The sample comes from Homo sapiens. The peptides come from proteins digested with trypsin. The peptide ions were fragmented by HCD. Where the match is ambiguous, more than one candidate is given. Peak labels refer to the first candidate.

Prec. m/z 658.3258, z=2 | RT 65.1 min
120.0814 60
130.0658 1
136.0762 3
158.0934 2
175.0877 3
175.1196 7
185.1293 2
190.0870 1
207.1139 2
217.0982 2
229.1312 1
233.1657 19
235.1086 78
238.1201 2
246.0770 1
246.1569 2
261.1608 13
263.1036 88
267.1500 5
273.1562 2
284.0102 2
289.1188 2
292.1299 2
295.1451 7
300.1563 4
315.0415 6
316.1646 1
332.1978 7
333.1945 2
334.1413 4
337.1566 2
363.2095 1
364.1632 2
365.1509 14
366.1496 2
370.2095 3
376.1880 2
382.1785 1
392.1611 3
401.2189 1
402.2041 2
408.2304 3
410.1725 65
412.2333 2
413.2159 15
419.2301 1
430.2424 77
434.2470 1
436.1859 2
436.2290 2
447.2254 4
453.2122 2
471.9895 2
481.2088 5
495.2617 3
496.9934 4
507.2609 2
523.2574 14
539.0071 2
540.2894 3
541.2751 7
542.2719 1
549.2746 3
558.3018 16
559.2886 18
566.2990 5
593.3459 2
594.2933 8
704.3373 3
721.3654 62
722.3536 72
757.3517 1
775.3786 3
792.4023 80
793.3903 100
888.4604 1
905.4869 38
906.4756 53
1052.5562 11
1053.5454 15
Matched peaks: 175.1196 y(1) +R | 246.1569 y(2) +A | 430.2424 y(4) +PS | 558.3018 y(5) +Q | 721.3654 y(6) +Y | 792.4023 y(7) +A | 905.4869 y(8) +L | 1052.5562 y(9) +F | 263.1036 b(2) +DF | 410.1725 b(3) +F | 523.2574 b(4) +L | 594.2933 b(5) +A | 757.3517 b(6) +Y | 158.0934 y(1)-NH3 | 229.1312 y(2)-NH3 | 316.1646 y(3)-NH3 | 412.2333 y(4)-H2O | 413.2159 y(4)-NH3 | 540.2894 y(5)-H2O | 541.2751 y(5)-NH3 | 704.3373 y(6)-NH3 | 775.3786 y(7)-NH3 | 888.4604 y(8)-NH3 | 392.1611 b(3)-H2O | 235.1086 a(2) | 382.1785 a(3) | 495.2617 a(4) | 566.2990 a(5) | 185.1293 internal-LA | 233.1657 internal-FL-CO | 261.1608 internal-FL | 267.1500 internal-FF-CO | 292.1299 internal-YQ | 295.1451 internal-FF | 332.1978 internal-FLA | 408.2304 internal-FFL | 120.0814 Imm-F | 136.0762 Imm-Y
Candidate sequences:
1. DFFLAYQPSAR via the M+1 peak	85%
2. something else	15%
Mods: none; Monoisotopic mass: 1313.6404 Da; Explained intensity: 67%; Bonds covered: 8 of 10; Protein's organism: Homo sapiens; Measured neutral mass: 1314.637 Da (M+1 peak)